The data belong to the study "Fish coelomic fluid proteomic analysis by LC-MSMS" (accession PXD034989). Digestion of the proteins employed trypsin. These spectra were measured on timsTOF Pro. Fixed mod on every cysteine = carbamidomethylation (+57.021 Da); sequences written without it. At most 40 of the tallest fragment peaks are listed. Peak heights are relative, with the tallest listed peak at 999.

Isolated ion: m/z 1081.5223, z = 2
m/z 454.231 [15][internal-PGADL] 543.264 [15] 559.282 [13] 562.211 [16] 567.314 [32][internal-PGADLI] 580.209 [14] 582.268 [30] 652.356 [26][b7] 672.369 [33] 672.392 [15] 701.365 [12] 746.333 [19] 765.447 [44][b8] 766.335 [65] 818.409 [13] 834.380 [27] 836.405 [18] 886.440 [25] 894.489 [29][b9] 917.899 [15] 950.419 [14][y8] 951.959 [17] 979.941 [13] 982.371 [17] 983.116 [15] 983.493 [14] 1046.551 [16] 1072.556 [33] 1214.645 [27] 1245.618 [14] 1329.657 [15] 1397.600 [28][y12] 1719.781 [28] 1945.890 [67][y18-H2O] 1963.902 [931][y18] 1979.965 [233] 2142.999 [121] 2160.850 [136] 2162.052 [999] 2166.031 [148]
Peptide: VVPGADLIENGFDAM(ox)AEELR
Match confidence: 90%
Modified residues: oxidation on M15; Elemental formula: C93H148N24O33S; Calculated mass: 2161.0361 Da; Mass error: -2.8 ppm; Explained intensity: 35%; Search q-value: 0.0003; Source protein: Complement component C6 (CO6, C0H9G0); Position in protein: 186-205; Precursor neutral mass: 2161.030 Da; Order not fixed by the main ion series: P3-L7, N10-F12, D13-R20